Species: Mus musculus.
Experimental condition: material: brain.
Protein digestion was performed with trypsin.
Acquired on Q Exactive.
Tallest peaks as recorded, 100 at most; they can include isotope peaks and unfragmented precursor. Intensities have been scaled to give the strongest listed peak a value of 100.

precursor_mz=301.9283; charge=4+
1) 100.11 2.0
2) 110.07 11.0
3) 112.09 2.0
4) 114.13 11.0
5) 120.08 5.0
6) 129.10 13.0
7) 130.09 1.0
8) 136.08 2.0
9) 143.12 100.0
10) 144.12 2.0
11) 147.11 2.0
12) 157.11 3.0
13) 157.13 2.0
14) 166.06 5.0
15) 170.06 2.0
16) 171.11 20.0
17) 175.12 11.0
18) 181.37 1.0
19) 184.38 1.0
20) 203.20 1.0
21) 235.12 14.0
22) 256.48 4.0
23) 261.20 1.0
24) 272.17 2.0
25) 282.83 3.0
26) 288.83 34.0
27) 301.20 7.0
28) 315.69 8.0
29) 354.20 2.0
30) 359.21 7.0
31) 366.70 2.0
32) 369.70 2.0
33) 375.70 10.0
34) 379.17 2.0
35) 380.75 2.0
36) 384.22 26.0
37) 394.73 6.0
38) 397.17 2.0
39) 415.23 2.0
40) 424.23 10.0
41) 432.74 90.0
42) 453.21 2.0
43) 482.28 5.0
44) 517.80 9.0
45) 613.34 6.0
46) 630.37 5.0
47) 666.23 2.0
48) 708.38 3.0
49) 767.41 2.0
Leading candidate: AVAVPHTTRPR
Est. probability: 0.99
Other candidates: none
PTMs: none
Monoisotopic mass: 1203.6836 Da
Error: +0.4 ppm
Explained intensity: 80%
Cleavages seen: 7 of 10
Source protein: MAGUK p55 subfamily member 3 (Mpp3, O88910)
Residues: 414-424
Species: Mus musculus
Precursor neutral mass: 1203.684 Da
Order not shown by the fragments: A1-V2, T7-R9
Annotated peaks: 110.07 H immonium; 112.09 R-NH3 immonium; 143.12 a_2; 144.12 a_2 13C; 157.11 y_1-H2O; 171.11 b_2; 175.12 y_1; 235.12 PH internal; 256.48 y_6³⁺; 272.17 y_2; 288.83 y_7³⁺; 315.69 y_5²⁺; 375.70 y_6-NH3²⁺; 384.22 y_6²⁺; 424.23 y_7-NH3²⁺; 432.74 y_7²⁺; 482.28 y_8²⁺; 517.80 y_9²⁺; 613.34 y_5-NH3; 630.37 y_5